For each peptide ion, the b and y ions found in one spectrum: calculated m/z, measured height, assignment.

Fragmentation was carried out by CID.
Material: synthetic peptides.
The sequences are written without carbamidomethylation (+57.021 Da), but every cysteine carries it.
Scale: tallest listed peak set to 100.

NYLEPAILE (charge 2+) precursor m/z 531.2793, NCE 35
261.145 : 47 "y2"
278.114 : 2 "b2"
374.229 : 3 "y3"
391.198 : 4 "b3"
445.266 : 1 "y4"
520.240 : 40 "b4"
542.318 : 44 "y5"
617.293 : 1 "b5"
671.361 : 5 "y6"
688.330 : 4 "b6"
784.445 : 5 "y7"
801.414 : 100 "b7"
914.498 : 37 "b8"
947.508 : 1 "y8"

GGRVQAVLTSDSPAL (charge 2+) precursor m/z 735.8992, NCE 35
271.151 : 2 "b3"
300.192 : 45 "y3"
370.220 : 4 "b4"
387.224 : 16 "y4"
391.238 : 1 "b8++"
485.277 : 1 "b10++"
498.278 : 16 "b5"
502.251 : 4 "y5"
542.791 : 1 "b11++"
569.315 : 19 "b6"
586.307 : 10 "b12++"
589.283 : 23 "y6"
634.833 : 13 "b13++"
668.384 : 100 "b7"
670.352 : 87 "b14++"
678.878 : 1 "y13++"
690.330 : 55 "y7"
707.388 : 2 "y14++"
781.468 : 69 "b8"
803.415 : 74 "y8"
882.516 : 58 "b9"
902.483 : 13 "y9"
969.548 : 15 "b10"
973.520 : 12 "y10"
1084.575 : 27 "b11"
1101.579 : 4 "y11"
1171.607 : 98 "b12"
1200.647 : 3 "y12"
1268.659 : 1 "b13"
1339.696 : 1 "b14"
1356.748 : 1 "y13"
1413.770 : 1 "y14"

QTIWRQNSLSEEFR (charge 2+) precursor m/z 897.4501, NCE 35
322.187 : 88 "y2"
343.198 : 4 "b3"
434.214 : 4 "y7++"
451.230 : 28 "y3"
491.235 : 1 "y8++"
529.277 : 2 "b4"
555.265 : 3 "y9++"
564.301 : 2 "b9++"
580.273 : 6 "y4"
633.315 : 8 "y10++"
667.305 : 29 "y5"
672.339 : 2 "b11++"
685.378 : 20 "b5"
726.355 : 12 "y11++"
736.860 : 2 "b12++"
780.389 : 18 "y6"
782.897 : 12 "y12++"
810.394 : 2 "b13++"
813.437 : 6 "b6"
833.421 : 17 "y13++"
867.421 : 56 "y7"
927.480 : 14 "b7"
981.464 : 23 "y8"
1014.512 : 6 "b8"
1109.522 : 52 "y9"
1127.596 : 22 "b9"
1214.628 : 11 "b10"
1265.623 : 2 "y10"
1343.670 : 39 "b11"
1451.703 : 1 "y11"
1472.713 : 100 "b12"
1564.787 : 1 "y12"
1619.781 : 25 "b13"

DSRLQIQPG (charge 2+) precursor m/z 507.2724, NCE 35
173.092 : 34 "y2"
203.066 : 1 "b2"
301.151 : 5 "y3"
357.201 : 1 "b6++"
359.167 : 1 "b3"
406.243 : 1 "y7++"
414.235 : 4 "y4"
421.230 : 12 "b7++"
449.759 : 8 "y8++"
469.756 : 14 "b8++"
472.251 : 4 "b4"
542.293 : 1 "y5"
600.310 : 6 "b5"
655.377 : 2 "y6"
713.394 : 13 "b6"
811.478 : 1 "y7"
841.453 : 100 "b7"
898.510 : 1 "y8"

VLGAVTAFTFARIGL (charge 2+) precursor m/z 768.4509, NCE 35
270.181 : 3 "b3"
302.207 : 14 "y3"
341.218 : 8 "b4"
389.235 : 1 "y7++"
440.287 : 12 "b5"
458.309 : 32 "y4"
498.287 : 1 "y9++"
529.346 : 22 "y5"
541.334 : 5 "b6"
548.811 : 1 "y10++"
598.345 : 1 "y11++"
612.372 : 17 "b7"
617.851 : 100 "b12++"
633.864 : 6 "y12++"
662.375 : 9 "y13++"
674.393 : 44 "b13++"
676.414 : 29 "y6"
702.904 : 34 "b14++"
718.917 : 4 "y14++"
759.440 : 34 "b8"
777.462 : 31 "y7"
860.488 : 9 "b9"
924.530 : 47 "y8"
995.567 : 19 "y9"
1007.556 : 9 "b10"
1078.593 : 17 "b11"
1096.615 : 46 "y10"
1195.683 : 13 "y11"
1234.694 : 52 "b12"
1266.720 : 2 "y12"
1323.742 : 6 "y13"
1347.778 : 3 "b13"
1404.800 : 1 "b14"
1436.826 : 1 "y14"

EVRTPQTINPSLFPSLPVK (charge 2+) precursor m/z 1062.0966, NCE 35
343.234 : 29 "y3"
385.219 : 3 "b3"
456.318 : 6 "y4"
486.267 : 3 "b4"
494.297 : 3 "y9++"
520.280 : 1 "b9++"
543.350 : 3 "y5"
583.320 : 1 "b5"
599.845 : 1 "y11++"
612.323 : 1 "b11++"
640.403 : 59 "y6"
656.387 : 1 "y12++"
668.865 : 3 "b12++"
706.911 : 1 "y13++"
711.378 : 6 "b6"
742.399 : 7 "b13++"
787.471 : 35 "y7"
790.925 : 1 "b14++"
812.426 : 5 "b7"
819.467 : 1 "y15++"
834.441 : 1 "b15++"
869.991 : 1 "y16++"
890.983 : 4 "b16++"
900.555 : 5 "y8"
925.510 : 31 "b8"
939.510 : 2 "b17++"
948.041 : 6 "y17++"
987.587 : 5 "y9"
989.044 : 9 "b18++"
1039.553 : 61 "b9"
1084.640 : 32 "y10"
1136.606 : 3 "b10"
1198.683 : 29 "y11"
1223.638 : 8 "b11"
1311.767 : 4 "y12"
1336.722 : 48 "b12"
1412.815 : 6 "y13"
1483.790 : 100 "b13"
1540.873 : 1 "y14"
1580.843 : 2 "b14"
1637.926 : 10 "y15"
1667.875 : 8 "b15"
1738.974 : 6 "y16"
1780.959 : 69 "b16"
1895.075 : 1 "y17"
1977.080 : 3 "b18"
1994.143 : 1 "y18"

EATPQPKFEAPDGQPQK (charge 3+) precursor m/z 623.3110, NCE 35
201.087 : 2 "b2"
275.171 : 2 "y2"
279.156 : 1 "y5++"
302.135 : 5 "b3"
372.224 : 8 "y3"
385.196 : 100 "y7++"
399.187 : 4 "b4"
420.714 : 18 "y8++"
450.235 : 3 "b8++"
485.235 : 8 "y9++"
500.283 : 7 "y4"
514.756 : 11 "b9++"
527.246 : 9 "b5"
550.275 : 29 "b10++"
557.304 : 15 "y5"
558.770 : 8 "y10++"
656.314 : 5 "b12++"
671.344 : 25 "y12++"
672.331 : 10 "y6"
735.373 : 4 "y13++"
748.854 : 7 "b14++"
752.394 : 4 "b7"
769.384 : 58 "y7"
783.899 : 53 "y14++"
797.381 : 3 "b15++"
834.423 : 12 "y15++"
840.421 : 9 "y8"
861.410 : 12 "b16++"
899.462 : 3 "b8"
969.464 : 3 "y9"
1028.505 : 3 "b9"
1099.542 : 11 "b10"
1116.532 : 3 "y10"
1196.595 : 1 "b11"
1311.622 : 1 "b12"
1341.680 : 1 "y12"